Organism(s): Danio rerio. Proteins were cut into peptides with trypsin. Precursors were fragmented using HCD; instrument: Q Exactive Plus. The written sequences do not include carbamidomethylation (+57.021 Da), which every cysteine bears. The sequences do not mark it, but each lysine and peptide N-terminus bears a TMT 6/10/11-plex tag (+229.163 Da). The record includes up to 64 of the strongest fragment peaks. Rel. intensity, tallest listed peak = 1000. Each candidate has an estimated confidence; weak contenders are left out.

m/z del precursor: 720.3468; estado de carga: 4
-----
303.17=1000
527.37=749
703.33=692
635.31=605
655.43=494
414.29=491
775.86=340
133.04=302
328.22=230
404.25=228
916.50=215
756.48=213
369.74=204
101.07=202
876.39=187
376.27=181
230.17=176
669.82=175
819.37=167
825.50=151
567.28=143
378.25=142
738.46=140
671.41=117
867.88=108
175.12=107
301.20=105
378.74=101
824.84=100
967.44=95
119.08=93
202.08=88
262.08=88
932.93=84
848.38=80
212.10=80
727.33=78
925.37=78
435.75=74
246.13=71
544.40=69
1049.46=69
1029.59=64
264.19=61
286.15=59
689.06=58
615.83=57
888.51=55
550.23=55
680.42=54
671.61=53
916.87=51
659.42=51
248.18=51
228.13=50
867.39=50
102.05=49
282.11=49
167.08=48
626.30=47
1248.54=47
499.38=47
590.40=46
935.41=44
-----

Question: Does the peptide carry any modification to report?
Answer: Yes. Modification list: phosphorylation on S12.

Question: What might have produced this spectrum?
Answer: ALIQTCLNSPDS[Phospho]PPRTDPSTDQR [98%]

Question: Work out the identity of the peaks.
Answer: 303.17 y2; 527.37 b3; 703.33 y6; 635.31 y11²⁺; 655.43 b4; 414.29 b2; 775.86 y14-H3PO4²⁺; 133.04 imm C(cam); 916.50 b6; 756.48 b5; 101.07 imm Q; 876.39 y16-H3PO4²⁺; 230.17 intact tag; 669.82 y12-H3PO4²⁺; 819.37 y15-H3PO4²⁺; 567.28 PPRTD internal; 738.46 b5-H2O; 175.12 y1; 301.20 b1; 824.84 y14²⁺; 202.08 NS internal; 262.08 TC internal; 932.93 y17-H3PO4²⁺; 727.33 y13-H3PO4²⁺; 925.37 y16²⁺; 1029.59 b7; 286.15 y2-NH3; 888.51 a6; 550.23 y14³⁺; 916.87 y16-NH3²⁺; 228.13 LN internal; 626.30 y11-H2O²⁺; 499.38 a3

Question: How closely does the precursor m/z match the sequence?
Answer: Expected m/z 720.3455; deviation +1.7 ppm.

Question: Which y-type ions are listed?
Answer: y1, y2, y6, y11, y14 and y16.